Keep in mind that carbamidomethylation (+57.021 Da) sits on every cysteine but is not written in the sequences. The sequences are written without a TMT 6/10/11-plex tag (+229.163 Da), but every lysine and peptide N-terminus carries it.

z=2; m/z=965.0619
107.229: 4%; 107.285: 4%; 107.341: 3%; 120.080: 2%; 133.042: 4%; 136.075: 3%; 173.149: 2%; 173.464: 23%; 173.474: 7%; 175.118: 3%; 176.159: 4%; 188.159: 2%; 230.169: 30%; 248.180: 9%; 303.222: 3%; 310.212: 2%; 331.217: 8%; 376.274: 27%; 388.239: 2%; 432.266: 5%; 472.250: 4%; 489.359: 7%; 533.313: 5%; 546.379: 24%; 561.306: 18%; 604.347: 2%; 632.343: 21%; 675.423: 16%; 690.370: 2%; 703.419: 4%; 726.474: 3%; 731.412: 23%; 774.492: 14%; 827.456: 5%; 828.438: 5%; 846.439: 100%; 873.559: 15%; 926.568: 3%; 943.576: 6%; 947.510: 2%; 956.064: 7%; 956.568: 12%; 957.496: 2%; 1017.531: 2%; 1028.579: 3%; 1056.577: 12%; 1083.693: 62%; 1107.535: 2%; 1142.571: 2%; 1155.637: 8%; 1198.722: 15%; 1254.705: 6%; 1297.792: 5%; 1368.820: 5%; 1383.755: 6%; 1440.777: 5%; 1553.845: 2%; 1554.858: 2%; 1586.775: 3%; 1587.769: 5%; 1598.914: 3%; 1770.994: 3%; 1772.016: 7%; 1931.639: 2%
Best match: TTEAVDPIVVEGIK
Confidence: confident, 99%
Could also be: none
PTMs: only the fixed ones
Elemental formula: C81[13C]8H151N17[15N]2O27
Error: -7.4 ppm
Matched intensity: 79%
Source protein: Putative cytoplasm protein (CTHT_0039900, G0S8P8)
Fragment annotation:
376.274,y1
489.359,y2
546.379,y3
675.423,y4
774.492,y5
873.559,y6
1083.693,y8
1198.722,y9
1297.792,y10
1368.820,y11
1598.914,y13
331.217,b1
432.266,b2
561.306,b3
632.343,b4
731.412,b5
846.439,b6
1056.577,b8
1155.637,b9
1254.705,b10
1383.755,b11
1440.777,b12
1553.845,b13
303.222,a1
533.313,a3
604.347,a4
703.419,a5
1028.579,a8
956.064,precursor-18^2
310.212,int. PIV
230.169,intact tag
956.568,precursor-18^2 M+1
1554.858,b13 M+1

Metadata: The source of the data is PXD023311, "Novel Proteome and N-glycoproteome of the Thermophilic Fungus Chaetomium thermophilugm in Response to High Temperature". Species: Thermochaetoides thermophila. The sample: strain: CGMCC 3.17990; material: mycelium; medium: CCM medium; time: 3 days growth; temperature: 30, 50 and 55 °C mixed in one TMT set; fraction: 12. Protease for the digest: trypsin. Spectra were acquired by HCD fragmentation; the instrument was Q Exactive Plus.